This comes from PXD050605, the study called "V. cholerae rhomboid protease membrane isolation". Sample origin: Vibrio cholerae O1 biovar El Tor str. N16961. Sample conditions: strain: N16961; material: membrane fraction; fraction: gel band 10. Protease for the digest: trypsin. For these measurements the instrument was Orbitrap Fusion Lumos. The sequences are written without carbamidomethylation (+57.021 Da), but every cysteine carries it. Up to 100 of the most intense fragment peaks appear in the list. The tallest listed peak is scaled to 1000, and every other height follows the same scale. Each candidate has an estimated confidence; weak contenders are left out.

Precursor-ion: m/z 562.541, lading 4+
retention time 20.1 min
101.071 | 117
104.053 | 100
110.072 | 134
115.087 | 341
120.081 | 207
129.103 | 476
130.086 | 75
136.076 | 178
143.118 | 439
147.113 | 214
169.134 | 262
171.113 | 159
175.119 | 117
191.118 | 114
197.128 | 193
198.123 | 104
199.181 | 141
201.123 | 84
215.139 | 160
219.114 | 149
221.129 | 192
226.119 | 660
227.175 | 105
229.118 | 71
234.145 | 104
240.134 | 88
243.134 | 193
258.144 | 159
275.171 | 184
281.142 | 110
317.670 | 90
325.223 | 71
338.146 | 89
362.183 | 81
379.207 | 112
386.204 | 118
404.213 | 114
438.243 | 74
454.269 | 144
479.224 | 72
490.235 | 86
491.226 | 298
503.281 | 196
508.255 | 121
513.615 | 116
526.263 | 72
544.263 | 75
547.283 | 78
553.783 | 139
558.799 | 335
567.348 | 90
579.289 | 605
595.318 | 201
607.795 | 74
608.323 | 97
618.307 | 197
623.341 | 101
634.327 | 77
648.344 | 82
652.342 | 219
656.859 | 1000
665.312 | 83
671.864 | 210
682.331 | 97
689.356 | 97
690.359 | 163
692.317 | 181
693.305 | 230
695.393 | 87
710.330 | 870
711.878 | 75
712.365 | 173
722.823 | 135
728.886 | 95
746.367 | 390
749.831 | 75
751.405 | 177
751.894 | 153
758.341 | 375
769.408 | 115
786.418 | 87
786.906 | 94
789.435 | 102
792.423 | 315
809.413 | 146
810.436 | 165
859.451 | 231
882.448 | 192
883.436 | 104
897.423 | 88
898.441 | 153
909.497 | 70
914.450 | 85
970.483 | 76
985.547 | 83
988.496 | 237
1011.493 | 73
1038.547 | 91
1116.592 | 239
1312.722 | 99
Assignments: 101.071 is a1; 104.053 is immonium M; 110.072 is immonium H; 129.103 is y1-H2O; 130.086 is y1-NH3; 143.118 is internal LG-CO; 147.113 is y1; 169.134 is internal PV-CO; 171.113 is internal LG; 197.128 is internal PV; 198.123 is internal PQ-CO; 201.123 is internal VE-CO; 215.139 is internal EL-CO; 226.119 is internal PQ; 229.118 is internal VE; 243.134 is internal EL; 258.144 is y2-NH3; 275.171 is y2; 281.142 is b5-H2O 2+; 325.223 is internal PVK; 338.146 is internal HEA; 362.183 is b3-NH3; 379.207 is b3; 386.204 is y3-H2O; 404.213 is y3; 438.243 is y12 3+; 454.269 is internal PVKE; 490.235 is b4-H2O; 491.226 is b4-NH3; 503.281 is y4; 508.255 is b4; 558.799 is y10 2+; 567.348 is internal PVKEL; 579.289 is b5; 618.307 is y5; 648.344 is y12-NH3 2+; 656.859 is y12 2+; 682.331 is a6; 689.356 is y6; 692.317 is b6-H2O; 693.305 is b6-NH3; 710.330 is b6; 711.878 is y13-H2O 2+; 712.365 is y13-NH3 2+; 746.367 is y7; 751.405 is b13 2+; 769.408 is y14 2+; 859.451 is y8; 970.483 is y9-H2O; 988.496 is y9; 1116.592 is y10; 1312.722 is y12
Ranked matches:
1. QIHEAMPQPVKELGADVEQK	very strong
Mods: none
Chemical formula: C97H159N27O32S
Calculated mass: 2246.1365 Da
Explained intensity: 63%
Source protein: Ubiquinone biosynthesis accessory factor UbiK (ubiK, Q9KVI3)
Residues: 13-32
Protein's organism: Vibrio cholerae
Measured neutral mass: 2246.135 Da
Residues whose order the peaks leave open: Q1-H3, P7-Q8, P9-V10